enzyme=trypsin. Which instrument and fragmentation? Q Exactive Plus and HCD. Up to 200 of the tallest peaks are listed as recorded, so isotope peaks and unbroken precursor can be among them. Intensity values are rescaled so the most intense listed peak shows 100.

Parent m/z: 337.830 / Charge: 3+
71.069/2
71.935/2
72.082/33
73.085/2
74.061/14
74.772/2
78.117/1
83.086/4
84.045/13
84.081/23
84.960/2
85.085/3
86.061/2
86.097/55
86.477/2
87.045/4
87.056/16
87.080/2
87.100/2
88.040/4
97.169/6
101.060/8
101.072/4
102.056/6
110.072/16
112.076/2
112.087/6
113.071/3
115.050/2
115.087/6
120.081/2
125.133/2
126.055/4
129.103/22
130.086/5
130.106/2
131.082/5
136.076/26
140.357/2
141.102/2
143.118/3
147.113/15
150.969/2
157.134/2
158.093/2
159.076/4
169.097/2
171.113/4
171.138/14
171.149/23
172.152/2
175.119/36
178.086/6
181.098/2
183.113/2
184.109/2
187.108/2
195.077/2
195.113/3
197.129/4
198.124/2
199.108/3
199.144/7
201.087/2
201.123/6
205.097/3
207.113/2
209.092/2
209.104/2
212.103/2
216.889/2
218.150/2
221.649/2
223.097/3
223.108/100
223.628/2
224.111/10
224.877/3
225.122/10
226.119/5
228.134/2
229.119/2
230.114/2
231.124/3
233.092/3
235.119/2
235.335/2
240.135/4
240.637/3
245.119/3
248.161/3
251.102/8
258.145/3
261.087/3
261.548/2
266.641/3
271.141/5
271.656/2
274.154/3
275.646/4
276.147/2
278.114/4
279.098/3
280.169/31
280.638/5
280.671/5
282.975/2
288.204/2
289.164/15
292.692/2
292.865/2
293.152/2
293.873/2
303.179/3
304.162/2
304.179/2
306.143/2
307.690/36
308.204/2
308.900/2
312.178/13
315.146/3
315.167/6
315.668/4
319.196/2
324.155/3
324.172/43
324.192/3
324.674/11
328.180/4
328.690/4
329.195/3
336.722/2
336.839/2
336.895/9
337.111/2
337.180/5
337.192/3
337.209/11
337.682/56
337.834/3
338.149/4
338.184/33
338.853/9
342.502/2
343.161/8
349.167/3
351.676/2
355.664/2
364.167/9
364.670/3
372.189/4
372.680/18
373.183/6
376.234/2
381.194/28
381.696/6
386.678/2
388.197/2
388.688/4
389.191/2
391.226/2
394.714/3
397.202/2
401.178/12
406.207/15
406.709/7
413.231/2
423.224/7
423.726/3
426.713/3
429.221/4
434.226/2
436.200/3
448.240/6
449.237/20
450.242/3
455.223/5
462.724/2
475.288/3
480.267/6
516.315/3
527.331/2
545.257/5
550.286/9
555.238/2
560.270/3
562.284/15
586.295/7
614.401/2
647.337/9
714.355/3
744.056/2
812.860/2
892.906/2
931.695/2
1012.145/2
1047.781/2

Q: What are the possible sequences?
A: {"SYNPTHHR": "confident"}

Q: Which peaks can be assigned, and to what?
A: immonium T 74.061, immonium N 87.056, immonium H 110.072, immonium R-17 112.087, immonium Y 136.076, y1-17 158.093, y1 175.119, a2 223.108, a2 13C 224.111, y3^2+ 225.122, b2-18 233.092, b2 251.102, y4-18^2+ 266.641, y4^2+ 275.646, y4^2+ 13C 276.147, y2 312.178, y5-18^2+ 315.167, y5-18^2+ 13C 315.668, y5^2+ 324.172, y5^2+ 13C 324.674, y6-18^2+ 372.189, y6-17^2+ 372.680, y6-17^2+ 13C 373.183, y6^2+ 381.194, y6^2+ 13C 381.696, y3 449.237, y3 13C 450.242, y7^2+ 462.724, y4 550.286, y5 647.337

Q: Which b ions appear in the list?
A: b2.